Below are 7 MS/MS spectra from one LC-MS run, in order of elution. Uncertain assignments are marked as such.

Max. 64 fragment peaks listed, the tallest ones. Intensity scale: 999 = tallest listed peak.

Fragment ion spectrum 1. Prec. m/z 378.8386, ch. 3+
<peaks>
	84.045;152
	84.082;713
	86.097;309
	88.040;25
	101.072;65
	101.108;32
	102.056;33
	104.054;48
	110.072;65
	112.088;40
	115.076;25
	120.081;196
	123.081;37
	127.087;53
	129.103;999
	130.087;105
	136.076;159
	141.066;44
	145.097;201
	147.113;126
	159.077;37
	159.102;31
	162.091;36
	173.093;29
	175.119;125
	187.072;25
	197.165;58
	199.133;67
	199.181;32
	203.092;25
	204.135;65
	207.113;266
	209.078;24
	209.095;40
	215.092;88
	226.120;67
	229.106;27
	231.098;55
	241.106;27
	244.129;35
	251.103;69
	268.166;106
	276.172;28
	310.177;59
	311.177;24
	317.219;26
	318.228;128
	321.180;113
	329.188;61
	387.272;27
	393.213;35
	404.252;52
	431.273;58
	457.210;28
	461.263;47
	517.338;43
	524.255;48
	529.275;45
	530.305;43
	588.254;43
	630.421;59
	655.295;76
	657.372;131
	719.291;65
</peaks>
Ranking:
#1 TADKMMM(+15.99)YK 80%
#2 TADKMM(+15.99)MYK 5%
Explained peaks for the first candidate: 84.082 immonium K-NH3, 88.040 immonium D, 101.108 immonium K, 104.054 immonium M, 129.103 y1-H2O, 130.087 y1-NH3, 136.076 immonium Y, 145.097 a2, 147.113 y1, 173.093 b2, 229.106 y3(2+), 310.177 y2, 393.213 y3-CH4SO, 457.210 y3, 524.255 y4-CH4SO, 588.254 y4, 655.295 y5-CH4SO, 719.291 y5
Likely also present: KLISIGK/2 at m/z 379.76, with 204.135 y2, 317.219 y3, 404.252 y4, 517.338 y5, 630.421 y6

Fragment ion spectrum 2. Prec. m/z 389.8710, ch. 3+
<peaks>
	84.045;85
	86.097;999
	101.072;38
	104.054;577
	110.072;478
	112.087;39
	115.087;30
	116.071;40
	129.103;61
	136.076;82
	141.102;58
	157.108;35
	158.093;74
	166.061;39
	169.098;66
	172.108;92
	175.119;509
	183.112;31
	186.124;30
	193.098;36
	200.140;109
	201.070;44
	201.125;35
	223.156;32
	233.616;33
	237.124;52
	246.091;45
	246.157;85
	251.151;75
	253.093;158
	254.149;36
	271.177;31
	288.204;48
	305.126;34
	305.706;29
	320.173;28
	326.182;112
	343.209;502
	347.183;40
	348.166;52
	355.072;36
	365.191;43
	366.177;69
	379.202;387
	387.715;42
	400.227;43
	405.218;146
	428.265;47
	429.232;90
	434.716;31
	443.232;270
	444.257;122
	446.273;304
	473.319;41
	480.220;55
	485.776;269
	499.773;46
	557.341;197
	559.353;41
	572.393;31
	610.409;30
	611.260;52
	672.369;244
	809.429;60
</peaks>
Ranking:
#1 MNLHDLTPAR 99%
Elemental formula: C49H82N16O15S | Order taken from the database: M1-N2
Explained peaks: 86.097 immonium L/I, 104.054 immonium M, 110.072 immonium H, 112.087 immonium R-NH3, 141.102 PA-CO internal, 157.108 y1-H2O, 158.093 y1-NH3, 169.098 PA internal, 172.108 y3(2+), 175.119 y1, 223.156 LH-CO internal, 246.091 b2, 246.157 y2, 251.151 LH internal, 253.093 HD internal, 326.182 y3-NH3, 343.209 y3, 365.191 NLH internal, 366.177 LHD internal, 405.218 y7(2+), 444.257 y4, 480.220 NLHD internal, 557.341 y5, 611.260 b5, 672.369 y6, 809.429 y7

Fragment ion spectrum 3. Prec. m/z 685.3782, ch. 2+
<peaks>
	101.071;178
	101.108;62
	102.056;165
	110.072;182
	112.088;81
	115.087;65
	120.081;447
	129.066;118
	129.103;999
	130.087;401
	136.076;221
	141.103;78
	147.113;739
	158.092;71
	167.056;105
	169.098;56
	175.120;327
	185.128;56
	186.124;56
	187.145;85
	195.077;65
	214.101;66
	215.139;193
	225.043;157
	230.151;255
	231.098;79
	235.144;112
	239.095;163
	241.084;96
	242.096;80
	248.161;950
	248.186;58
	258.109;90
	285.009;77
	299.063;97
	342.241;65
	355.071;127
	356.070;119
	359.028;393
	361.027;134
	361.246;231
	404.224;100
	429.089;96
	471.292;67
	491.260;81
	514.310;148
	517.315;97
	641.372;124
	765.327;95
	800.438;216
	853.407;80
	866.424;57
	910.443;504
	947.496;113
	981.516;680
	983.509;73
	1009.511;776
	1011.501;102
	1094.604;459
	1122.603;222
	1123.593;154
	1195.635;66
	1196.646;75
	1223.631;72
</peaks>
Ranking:
#1 LYREGSFGVITK 90%
Elemental formula: C63H100N16O18 | Order taken from the database: L1-G8
Explained peaks: 101.108 immonium K, 102.056 immonium E, 112.088 immonium R-NH3, 120.081 immonium F, 129.103 y1-H2O, 130.087 y1-NH3, 136.076 immonium Y, 147.113 y1, 230.151 y2-H2O, 248.161 y2, 361.246 y3, 910.443 b8, 981.516 a9, 1009.511 b9, 1094.604 a10, 1122.603 b10

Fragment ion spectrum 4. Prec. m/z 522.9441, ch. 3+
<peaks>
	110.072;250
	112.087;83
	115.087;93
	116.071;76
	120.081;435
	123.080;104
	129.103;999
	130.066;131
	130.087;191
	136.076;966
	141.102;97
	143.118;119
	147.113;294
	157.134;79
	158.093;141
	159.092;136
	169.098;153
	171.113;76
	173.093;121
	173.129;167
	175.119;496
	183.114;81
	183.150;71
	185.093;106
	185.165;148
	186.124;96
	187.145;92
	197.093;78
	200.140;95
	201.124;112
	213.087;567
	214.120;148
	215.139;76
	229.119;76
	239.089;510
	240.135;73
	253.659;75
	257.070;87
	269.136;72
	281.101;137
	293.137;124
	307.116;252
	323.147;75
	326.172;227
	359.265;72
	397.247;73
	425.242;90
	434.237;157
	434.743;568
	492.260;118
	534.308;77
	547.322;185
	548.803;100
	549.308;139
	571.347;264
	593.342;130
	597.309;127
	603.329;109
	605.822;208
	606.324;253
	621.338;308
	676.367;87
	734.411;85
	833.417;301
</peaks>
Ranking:
#1 IRTYSPDYPDLVK 99%
Elemental formula: C72H111N17O22 | Order taken from the database: I1-T3, P6-D7, P9-D10, L11-V12
Explained peaks: 112.087 immonium R-NH3, 129.103 y1-H2O, 130.087 y1-NH3, 136.076 immonium Y, 147.113 y1, 186.124 b3(2+), 326.172 PDL internal, 359.265 y3, 425.242 PDLV internal, 534.308 b4, 571.347 y5, 593.342 a5, 603.329 b5-H2O, 621.338 b5, 734.411 y6, 833.417 b7

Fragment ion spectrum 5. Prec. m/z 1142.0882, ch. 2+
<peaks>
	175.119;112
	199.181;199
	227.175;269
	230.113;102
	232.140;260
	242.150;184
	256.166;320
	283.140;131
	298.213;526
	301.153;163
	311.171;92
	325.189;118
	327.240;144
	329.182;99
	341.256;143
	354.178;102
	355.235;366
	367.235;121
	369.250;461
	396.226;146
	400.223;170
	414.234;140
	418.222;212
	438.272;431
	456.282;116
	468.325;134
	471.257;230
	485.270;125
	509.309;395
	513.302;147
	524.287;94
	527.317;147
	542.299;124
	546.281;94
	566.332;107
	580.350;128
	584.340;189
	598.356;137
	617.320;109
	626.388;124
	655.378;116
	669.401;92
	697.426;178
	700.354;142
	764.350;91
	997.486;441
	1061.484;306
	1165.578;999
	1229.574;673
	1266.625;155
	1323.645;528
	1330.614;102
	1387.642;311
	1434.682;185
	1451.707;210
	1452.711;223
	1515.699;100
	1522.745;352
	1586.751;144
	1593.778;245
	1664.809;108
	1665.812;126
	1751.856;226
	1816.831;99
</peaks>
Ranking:
#1 IIAAVSAAAQGTPAPAEM(+15.99)AQWGR 99%
Elemental formula: C99H159N29O31S | Order taken from the database: S6-A7, P13-A14, P15-E17
Explained peaks: 175.119 y1, 199.181 a2, 227.175 b2, 230.113 SAA internal, 232.140 y2, 242.150 AAV internal, 256.166 IAA internal, 298.213 b3, 301.153 SAAA internal, 329.182 AAVS internal, 341.256 a4, 355.235 IAAV internal, 369.250 b4, 418.222 y3, 468.325 b5, 546.281 y4, 617.320 y5, 626.388 b7, 697.426 b8, 700.354 y6-CH4SO, 764.350 y6, 997.486 y9-CH4SO, 1061.484 y9, 1165.578 y11-CH4SO, 1229.574 y11, 1266.625 y12-CH4SO, 1323.645 y13-CH4SO, 1330.614 y12, 1387.642 y13, 1451.707 y14-CH4SO, 1452.711 y14-CH4SO iso1, 1515.699 y14, 1522.745 y15-CH4SO, 1586.751 y15, 1593.778 y16-CH4SO, 1664.809 y17-CH4SO, 1665.812 y17-CH4SO iso1, 1751.856 y18-CH4SO

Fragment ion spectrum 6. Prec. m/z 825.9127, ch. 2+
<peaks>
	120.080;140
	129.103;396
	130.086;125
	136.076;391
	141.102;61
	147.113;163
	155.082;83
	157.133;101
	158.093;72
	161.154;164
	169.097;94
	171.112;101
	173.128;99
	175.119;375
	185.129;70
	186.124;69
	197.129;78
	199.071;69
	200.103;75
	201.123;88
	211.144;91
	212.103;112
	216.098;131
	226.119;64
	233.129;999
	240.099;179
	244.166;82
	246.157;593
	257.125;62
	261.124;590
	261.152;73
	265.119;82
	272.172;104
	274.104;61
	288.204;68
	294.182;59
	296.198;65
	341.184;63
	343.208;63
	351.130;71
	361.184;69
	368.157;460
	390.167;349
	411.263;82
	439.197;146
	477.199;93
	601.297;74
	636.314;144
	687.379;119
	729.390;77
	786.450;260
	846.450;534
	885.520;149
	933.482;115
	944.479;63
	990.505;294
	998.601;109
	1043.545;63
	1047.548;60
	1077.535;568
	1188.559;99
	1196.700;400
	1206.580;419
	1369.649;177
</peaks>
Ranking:
#1 LAPYESGSPLFQDAR 99%
Elemental formula: C74H111N19O24 | Order taken from the database: L1-A2, P9-L10, F11-Q12
Explained peaks: 120.080 immonium F, 136.076 immonium Y, 157.133 a2, 158.093 y1-NH3, 175.119 y1, 185.129 b2, 246.157 y2, 274.104 ESG internal, 361.184 y3, 390.167 PYE internal, 477.199 PYES internal, 601.297 PLFQD internal, 636.314 y5, 846.450 y7, 933.482 y8, 990.505 y9, 1077.535 y10, 1188.559 y11-H2O, 1206.580 y11, 1369.649 y12

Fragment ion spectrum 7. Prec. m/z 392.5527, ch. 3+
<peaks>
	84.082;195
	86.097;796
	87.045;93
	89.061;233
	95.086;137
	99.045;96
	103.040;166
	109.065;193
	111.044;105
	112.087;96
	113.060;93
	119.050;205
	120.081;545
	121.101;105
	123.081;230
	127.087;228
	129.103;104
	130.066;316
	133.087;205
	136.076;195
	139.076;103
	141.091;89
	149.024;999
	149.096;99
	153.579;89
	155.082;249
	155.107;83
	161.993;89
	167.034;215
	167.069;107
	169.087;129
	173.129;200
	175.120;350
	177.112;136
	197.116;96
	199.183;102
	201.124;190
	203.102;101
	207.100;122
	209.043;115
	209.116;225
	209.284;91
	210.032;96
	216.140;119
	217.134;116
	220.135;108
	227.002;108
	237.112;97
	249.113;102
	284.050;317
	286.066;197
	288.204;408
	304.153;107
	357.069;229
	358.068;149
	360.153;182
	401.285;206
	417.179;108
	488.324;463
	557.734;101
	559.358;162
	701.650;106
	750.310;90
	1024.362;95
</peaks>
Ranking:
#1 GPFDLSASLLR 99%
Elemental formula: C53H86N14O16 | Order taken from the database: G1-P2, F3-D4, L5-S6
Explained peaks: 86.097 immonium L/I, 112.087 immonium R-NH3, 120.081 immonium F, 127.087 a2, 155.082 b2, 175.120 y1, 288.204 y2, 401.285 y3, 417.179 b4, 488.324 y4, 559.358 y5

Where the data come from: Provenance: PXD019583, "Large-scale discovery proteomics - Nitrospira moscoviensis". Species sampled: Nitrospira moscoviensis. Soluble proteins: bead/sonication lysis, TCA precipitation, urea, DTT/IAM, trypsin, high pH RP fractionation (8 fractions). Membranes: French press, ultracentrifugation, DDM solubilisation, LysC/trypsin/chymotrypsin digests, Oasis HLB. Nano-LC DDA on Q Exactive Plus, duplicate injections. Experimental condition: strain: M-1; genome: NZ_CP011801.1; material: cells; medium: NOB mineral salts medium with nitrite; setting: membrane bioreactor, steady state; extract: membrane protein fraction (DDM solubilised). Protease for the digest: trypsin.